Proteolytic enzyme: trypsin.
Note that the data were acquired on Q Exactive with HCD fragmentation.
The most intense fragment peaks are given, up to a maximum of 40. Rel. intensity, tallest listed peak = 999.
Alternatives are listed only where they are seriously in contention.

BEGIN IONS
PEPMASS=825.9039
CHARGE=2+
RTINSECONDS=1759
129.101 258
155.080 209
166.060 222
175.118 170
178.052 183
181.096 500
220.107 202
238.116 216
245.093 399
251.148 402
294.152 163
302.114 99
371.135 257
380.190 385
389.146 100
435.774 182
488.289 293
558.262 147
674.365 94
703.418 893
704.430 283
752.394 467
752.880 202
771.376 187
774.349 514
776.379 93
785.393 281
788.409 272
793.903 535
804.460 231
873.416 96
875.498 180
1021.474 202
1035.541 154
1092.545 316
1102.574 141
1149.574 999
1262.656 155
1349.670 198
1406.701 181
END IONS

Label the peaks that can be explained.
y6+	703.418
y7+ +T	804.460
y8+ +A	875.498
y9+ +C(+57.02)	1035.541
y10+ +G	1092.545
y11+ +G	1149.574
y12+ +I	1262.656
y13+ +S	1349.670
y14+ +G	1406.701
y15++ +P	752.394
b2+ +M(+15.99)P	245.093
b3+ +G	302.114
b4+ +S	389.146
y1-H2O+	129.101
b2-CH4SO+	181.096
b3-CH4SO+	238.116
b4-H2O+	371.135
precursor-CH4SO++	793.903
internal PG	155.080

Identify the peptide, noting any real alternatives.
M(+15.99)PGSIGGC(+57.02)ATPGRVFK
Reliability: 99%

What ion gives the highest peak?
m/z 1149.574, ion y11+, the last 11 residues (GGCATPGRVFK), charge 1+.

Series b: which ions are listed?
b2, b3 and b4.

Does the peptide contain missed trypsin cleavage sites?
The count is 1, after R13.

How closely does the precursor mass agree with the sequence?
Theory gives m/z 825.9082; the error is then -5.2 ppm.